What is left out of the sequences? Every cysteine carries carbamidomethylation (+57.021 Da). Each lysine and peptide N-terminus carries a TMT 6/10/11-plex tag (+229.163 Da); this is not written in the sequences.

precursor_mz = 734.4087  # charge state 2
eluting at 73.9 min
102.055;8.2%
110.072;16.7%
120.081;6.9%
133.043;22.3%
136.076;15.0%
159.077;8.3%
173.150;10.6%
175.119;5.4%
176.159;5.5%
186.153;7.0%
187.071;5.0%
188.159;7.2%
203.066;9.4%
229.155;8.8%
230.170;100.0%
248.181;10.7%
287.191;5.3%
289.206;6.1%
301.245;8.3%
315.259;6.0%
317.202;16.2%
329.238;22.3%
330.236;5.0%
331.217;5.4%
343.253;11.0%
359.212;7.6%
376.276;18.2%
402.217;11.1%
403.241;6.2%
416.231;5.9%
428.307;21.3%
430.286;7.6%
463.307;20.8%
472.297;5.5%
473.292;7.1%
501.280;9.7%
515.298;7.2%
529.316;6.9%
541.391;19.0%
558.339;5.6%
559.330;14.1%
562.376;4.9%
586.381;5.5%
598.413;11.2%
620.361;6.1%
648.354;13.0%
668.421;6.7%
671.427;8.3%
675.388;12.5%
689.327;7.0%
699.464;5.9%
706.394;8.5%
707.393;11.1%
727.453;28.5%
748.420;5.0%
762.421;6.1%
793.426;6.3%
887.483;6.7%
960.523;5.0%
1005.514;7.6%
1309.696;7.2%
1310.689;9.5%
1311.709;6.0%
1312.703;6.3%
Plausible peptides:
#1 SLEFSPDSK 0.99
Calculated monoisotopic mass: 1466.8023 Da | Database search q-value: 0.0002 | Measured neutral mass: 1466.803 Da | Residues whose order the peaks leave open: P6-D7
Fragment ions: 102.055 -> E immonium, 120.081 -> F immonium, 230.170 -> whole tag, 289.206 -> a_1, 317.202 -> b_1, 376.276 -> y_1, 430.286 -> b_2, 463.307 -> y_2, 559.330 -> b_3, 675.388 -> y_4, 706.394 -> b_4, 762.421 -> y_5, 793.426 -> b_5, 1005.514 -> b_7

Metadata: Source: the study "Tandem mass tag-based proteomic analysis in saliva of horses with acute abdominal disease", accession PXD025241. The sample material stems from Equus caballus. Sample conditions: material: saliva; mixed conditions: acute abdominal disease and healthy horses with pooled internal standard. The proteins underwent trypsin digestion. The mass spectrometer was Q Exactive Plus.